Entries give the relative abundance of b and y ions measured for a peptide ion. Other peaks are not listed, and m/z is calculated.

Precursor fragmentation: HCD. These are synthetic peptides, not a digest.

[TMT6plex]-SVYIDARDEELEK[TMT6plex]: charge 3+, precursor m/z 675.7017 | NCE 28
317.20 [2.0] "b1"
376.28 [3.0] "y1"
416.27 [2.0] "b2"
505.32 [2.0] "y2"
517.80 [1.0] "b7++"
575.31 [3.0] "b8++"
579.33 [2.0] "b3"
609.83 [100.0] "y8++"
618.40 [3.0] "y3"
639.83 [3.0] "b9++"
692.42 [1.0] "b4"
704.35 [2.0] "b10++"
747.45 [2.0] "y4"
807.45 [25.0] "b5"

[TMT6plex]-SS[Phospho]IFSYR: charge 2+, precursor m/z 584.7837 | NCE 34
175.12 [100.0] "y1"
317.20 [26.0] "b1"
338.18 [21.0] "y2"
425.21 [28.0] "y3"
484.20 [13.0] "b2"
572.28 [28.0] "y4"
597.28 [5.0] "b3"
685.37 [32.0] "y5"
744.35 [11.0] "b4"
831.39 [1.0] "b5"
994.45 [2.0] "b6"

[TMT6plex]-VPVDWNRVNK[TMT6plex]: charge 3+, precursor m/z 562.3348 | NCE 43
329.24 [100.0] "b1"
373.25 [6.0] "y4++"
376.28 [22.0] "y1"
426.29 [4.0] "b2"
430.27 [3.0] "y5++"
490.32 [34.0] "y2"
523.31 [65.0] "y6++"
525.36 [8.0] "b3"
548.81 [4.0] "b7++"
580.82 [4.0] "y7++"
589.39 [21.0] "y3"
630.36 [3.0] "y8++"
640.39 [38.0] "b4"
678.88 [48.0] "y9++"
826.47 [3.0] "b5"
940.51 [1.0] "b6"
1045.61 [1.0] "y6"
1160.64 [1.0] "y7"
1356.76 [1.0] "y9"

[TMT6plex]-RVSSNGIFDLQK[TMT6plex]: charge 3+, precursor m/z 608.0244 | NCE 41
193.64 [6.0] "b1++"
252.67 [2.0] "y2++"
286.69 [2.0] "b3++"
309.21 [2.0] "y3++"
376.28 [99.0] "y1"
386.27 [10.0] "b1"
387.23 [29.0] "b5++"
415.74 [98.0] "b6++"
472.28 [51.0] "b7++"
485.34 [2.0] "b2"
504.33 [83.0] "y2"
545.81 [13.0] "b8++"
572.37 [2.0] "b3"
603.33 [100.0] "b9++"
617.42 [60.0] "y3"
659.40 [5.0] "b4"
659.87 [3.0] "b10++"
723.90 [2.0] "b11++"
732.45 [48.0] "y4"
773.45 [12.0] "b5"
830.47 [67.0] "b6"
879.51 [34.0] "y5"
943.55 [15.0] "b7"
1090.62 [2.0] "b8"
1205.65 [23.0] "b9"
1318.73 [1.0] "b10"
1446.79 [1.0] "b11"

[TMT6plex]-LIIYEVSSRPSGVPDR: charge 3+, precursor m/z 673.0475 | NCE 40
175.12 [100.0] "y1"
290.15 [2.0] "y2"
343.25 [40.0] "b1"
364.19 [4.0] "y7++"
387.20 [15.0] "y3"
442.24 [2.0] "y8++"
456.34 [40.0] "b2"
485.76 [2.0] "y9++"
486.27 [4.0] "y4"
529.27 [2.0] "y10++"
543.29 [6.0] "y5"
569.42 [37.0] "b3"
578.81 [17.0] "y11++"
630.32 [9.0] "y6"
643.33 [4.0] "y12++"
645.88 [8.0] "b9++"
724.86 [8.0] "y13++"
727.37 [51.0] "y7"
732.49 [22.0] "b4"
766.44 [15.0] "b12++"
781.40 [12.0] "y14++"
815.97 [7.0] "b13++"
837.94 [17.0] "y15++"
861.53 [37.0] "b5"
922.01 [22.0] "b15++"
960.60 [9.0] "b6"
1047.63 [4.0] "b7"
1134.66 [2.0] "b8"

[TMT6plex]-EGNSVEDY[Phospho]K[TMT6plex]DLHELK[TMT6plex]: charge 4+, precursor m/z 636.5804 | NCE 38
359.21 [5.0] "b1"
376.28 [39.0] "y1"
378.23 [47.0] "y4++"
416.23 [4.0] "b2"
434.78 [27.0] "y5++"
489.36 [62.0] "y2"
528.62 [8.0] "y8+++"
530.28 [14.0] "b3"
566.97 [4.0] "y9+++"
617.31 [36.0] "b4"
618.40 [78.0] "y3"
642.64 [12.0] "b12+++"
670.92 [3.0] "y7++"
685.65 [10.0] "b13+++"
716.38 [14.0] "b5"
723.35 [3.0] "b14+++"
729.04 [3.0] "y14+++"
755.46 [11.0] "y4"
780.87 [5.0] "b9++"
838.38 [100.0] "b10++"
845.42 [5.0] "b6"
849.95 [6.0] "y9++"
894.93 [26.0] "b11++"
914.47 [4.0] "y10++"
960.45 [13.0] "b7"

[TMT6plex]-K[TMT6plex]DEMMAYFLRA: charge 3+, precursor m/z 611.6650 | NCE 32
294.22 [11.8] "b1++"
351.73 [100.0] "b2++"
416.25 [41.2] "b3++"
481.77 [35.3] "b4++"
547.29 [17.7] "b5++"
582.81 [52.9] "b6++"
664.34 [64.7] "b7++"
669.37 [11.8] "y5"
737.88 [29.4] "b8++"
740.41 [11.8] "y6"
794.42 [11.8] "b9++"
871.45 [5.9] "y7"
1002.49 [5.9] "y8"
1131.53 [17.7] "y9"

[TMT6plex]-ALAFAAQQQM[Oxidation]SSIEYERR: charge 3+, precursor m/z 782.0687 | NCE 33
166.11 [30.0] "y2++"
175.12 [80.0] "y1"
301.21 [50.0] "b1"
312.17 [90.0] "y4++"
331.22 [80.0] "y2"
376.69 [10.0] "y5++"
414.29 [40.0] "b2"
433.23 [10.0] "y6++"
476.75 [30.0] "y7++"
485.33 [50.0] "b3"
520.26 [30.0] "y8++"
623.33 [10.0] "y4"
632.40 [60.0] "b4"
703.43 [100.0] "b5"
774.47 [100.0] "b6"
902.53 [50.0] "b7"
1022.50 [30.0] "y17++"
1030.59 [20.0] "b8"
1039.52 [10.0] "y8"
1085.54 [20.0] "b17++"

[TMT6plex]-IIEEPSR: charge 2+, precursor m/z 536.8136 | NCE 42
175.12 [62.0] "y1"
262.15 [4.0] "y2"
343.25 [60.0] "b1"
359.20 [100.0] "y3"
456.34 [37.0] "b2"
488.25 [35.0] "y4"
585.38 [64.0] "b3"
617.29 [10.0] "y5"
714.42 [55.0] "b4"
730.37 [26.0] "y6"
811.48 [3.0] "b5"

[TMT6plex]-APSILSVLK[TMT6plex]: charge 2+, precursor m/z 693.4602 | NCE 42
301.21 [100.0] "b1"
376.28 [54.0] "y1"
398.26 [4.0] "b2"
485.29 [25.0] "b3"
489.36 [39.0] "y2"
543.36 [4.0] "y8++"
588.43 [15.0] "y3"
598.38 [17.0] "b4"
675.46 [33.0] "y4"
711.46 [9.0] "b5"
788.54 [20.0] "y5"
798.49 [11.0] "b6"
897.56 [5.0] "b7"
901.63 [3.0] "y6"
988.66 [4.0] "y7"
1010.64 [3.0] "b8"
1085.71 [25.0] "y8"

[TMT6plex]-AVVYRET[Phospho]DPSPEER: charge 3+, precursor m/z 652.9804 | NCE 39
175.12 [32.0] "y1"
301.21 [11.0] "b1"
304.16 [40.0] "y2"
357.67 [2.0] "y6++"
400.28 [17.0] "b2"
409.76 [15.0] "b5++"
474.28 [6.0] "b6++"
499.34 [25.0] "b3"
530.26 [11.0] "y4"
617.29 [4.0] "y5"
622.30 [8.0] "b8++"
662.41 [9.0] "b4"
714.34 [100.0] "y6"
829.37 [2.0] "y7"

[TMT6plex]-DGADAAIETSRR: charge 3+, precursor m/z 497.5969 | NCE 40
166.11 [2.0] "y2++"
175.12 [49.0] "y1"
209.63 [2.0] "y3++"
260.15 [19.0] "y4++"
324.67 [4.0] "y5++"
345.20 [5.0] "b1"
381.22 [8.0] "y6++"
402.22 [14.0] "b2"
416.74 [5.0] "y7++"
418.25 [5.0] "y3"
452.25 [42.0] "y8++"
473.26 [15.0] "b3"
509.77 [2.0] "y9++"
519.30 [9.0] "y4"
545.29 [7.0] "y10++"
573.80 [10.0] "y11++"
588.28 [100.0] "b4"
648.34 [13.0] "y5"
658.84 [7.0] "b11++"
659.32 [66.0] "b5"
730.36 [53.0] "b6"
761.43 [5.0] "y6"
832.46 [2.0] "y7"
843.44 [7.0] "b7"
972.48 [2.0] "b8"

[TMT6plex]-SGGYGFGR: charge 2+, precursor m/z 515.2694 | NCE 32
175.12 [75.0] "y1"
232.14 [6.0] "y2"
317.20 [16.0] "b1"
374.22 [8.0] "b2"
379.21 [3.0] "y3"
431.25 [17.0] "b3"
436.23 [10.0] "y4"
594.31 [30.0] "b4"
599.29 [3.0] "y5"
651.33 [100.0] "b5"
656.32 [6.0] "y6"
713.34 [32.0] "y7"
798.40 [55.0] "b6"
855.42 [51.0] "b7"

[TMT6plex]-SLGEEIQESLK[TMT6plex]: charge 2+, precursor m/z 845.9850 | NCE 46
317.20 [100.0] "b1"
376.28 [53.0] "y1"
430.29 [34.0] "b2"
487.31 [40.0] "b3"
489.36 [15.0] "y2"
576.39 [21.0] "y3"
616.35 [79.0] "b4"
705.43 [9.0] "y4"
745.39 [92.0] "b5"
833.49 [6.0] "y5"
858.48 [17.0] "b6"
946.58 [2.0] "y6"
986.54 [12.0] "b7"
1075.62 [1.0] "y7"
1115.58 [6.0] "b8"
1202.61 [1.0] "b9"